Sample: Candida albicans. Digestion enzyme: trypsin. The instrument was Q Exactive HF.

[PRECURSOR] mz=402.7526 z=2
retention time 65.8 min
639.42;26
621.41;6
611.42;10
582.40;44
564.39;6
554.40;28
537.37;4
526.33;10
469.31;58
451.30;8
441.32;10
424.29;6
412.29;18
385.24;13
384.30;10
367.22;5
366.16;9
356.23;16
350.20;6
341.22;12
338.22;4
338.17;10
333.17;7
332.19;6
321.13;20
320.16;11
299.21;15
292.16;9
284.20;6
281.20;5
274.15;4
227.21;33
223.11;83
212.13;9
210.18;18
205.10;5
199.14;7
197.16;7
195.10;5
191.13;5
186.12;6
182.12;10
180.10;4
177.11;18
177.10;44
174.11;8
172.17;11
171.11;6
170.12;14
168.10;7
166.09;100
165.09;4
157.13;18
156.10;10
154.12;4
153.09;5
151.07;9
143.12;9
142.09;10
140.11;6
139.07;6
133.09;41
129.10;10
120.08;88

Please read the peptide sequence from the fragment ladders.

From precursor m/z 402.7526 and charge 2+, the neutral mass comes to 803.491 Da.

b ladder from the N-terminus, baseline proton = 1.007:
b2 186.12: +185.11 = a gap, perhaps G + K
b3 299.21: +113.09 = L/I
b4 412.29: +113.08 = L/I
b5 469.31: +57.02 = G
b6 582.40: +113.09 = L/I
b7 639.42: +57.02 = G
Taking water and the last b ion from MH+ leaves 147.07 = F

What the steps support is <185.11>LLGLGF; they leave the rest open. Mass does not tell L from I, so L stands for either.

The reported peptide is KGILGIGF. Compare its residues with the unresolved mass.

Gap 185.11 -> KG (185.116)
Peptide mass: 803.491 Da (calculated).

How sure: 0.99
Identified fragments: y1 166.09; immonium F 120.08; y2 223.11; b5 469.31; b6 582.40; a6 554.40; b7 639.42; b4 412.29; b3 299.21; internal GILG 341.22; a5 441.32; a7 611.42; a4 384.30; internal GI-28 143.12; b5-18 451.30; internal GI 171.11; b7-18 621.41; b6-18 564.39; b2 186.12; internal GIL 284.20; b3-18 281.20; y2-18 205.10